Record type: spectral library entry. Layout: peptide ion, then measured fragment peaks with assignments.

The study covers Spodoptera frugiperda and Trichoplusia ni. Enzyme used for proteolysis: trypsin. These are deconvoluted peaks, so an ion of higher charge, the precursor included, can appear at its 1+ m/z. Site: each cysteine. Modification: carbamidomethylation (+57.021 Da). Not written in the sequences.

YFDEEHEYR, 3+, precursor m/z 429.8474
120.08 33 immonium F
136.08 100 immonium Y
147.04 4
149.05 3
167.06 3
175.12 8 y1
217.08 8 int(DE-CO)
217.10 2
235.11 8 int(FD-CO)
245.08 8 int(DE)
249.10 3 int(EH-H2O)
263.10 12 int(FD)
267.11 4 int(EH)
283.14 18 a2
338.18 29 y2
341.02 3
359.03 44
378.14 4 int(EEH-H2O)
392.15 4 int(FDE)
396.15 3 int(EEH)
449.21 3 y3-H2O
467.23 28 y3
483.18 2
511.18 3 int(DEEH)
604.28 65 y4
630.25 2
640.22 4
658.25 3
715.32 20 y5-H2O
733.33 36 y5
787.29 3
826.35 6
844.36 30 y6-H2O
862.37 35 y6
872.35 4
959.38 12 y7-H2O
977.40 71 y7
987.39 3
1106.46 5 y8-H2O
1124.47 30 y8
Confidence: very high, 99%

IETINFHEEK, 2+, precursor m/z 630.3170
129.10 6 y1-H2O
147.11 7 y1
155.08 5
159.09 16
187.14 5
204.14 4
212.10 8
215.14 26 a2
243.13 23 b2
267.11 4
267.15 13
271.18 4
299.17 29
301.19 35
333.19 27
359.14 18
485.25 15
503.19 47
504.32 4
509.25 4 y8++
542.26 6 y4
567.36 7
613.35 42
614.33 100
689.32 7 y5
707.45 6
742.36 4
803.37 19 y6
804.36 7
804.51 5
817.41 4
901.56 43
902.55 28
916.45 5 y7
917.47 6
959.49 5
1000.48 4 y8-NH3
1017.51 63 y8
1146.53 15 y9
1147.55 8
Confidence: very high, 99%

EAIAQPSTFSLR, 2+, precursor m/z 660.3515
157.13 2 int(AI-CO)
171.11 2
173.09 4 a2
175.12 3 y1
178.24 2
183.08 4 b2-H2O
185.13 4 int(AI)
200.10 5 int(AQ)
201.09 18 b2
221.10 3
243.11 3
249.10 7
268.16 4
288.20 2 y2
296.16 8 b3-H2O
313.19 2 int(IAQ)
314.17 11 b3
329.15 2
367.20 3 b4-H2O
385.21 4 b4
396.17 2
400.18 2
404.22 2 y7++
525.21 2
710.39 3 y6
789.42 2 y7-H2O
790.41 2 y7-NH3
795.39 2
807.44 100 y7
836.36 2
917.49 5 y8-H2O
918.47 7 y8-NH3
923.39 5
924.41 3
935.50 22 y8
989.52 4 y9-NH3
1006.53 34 y9
1036.50 2
1071.49 2
1119.63 3
Confidence: very high, 99%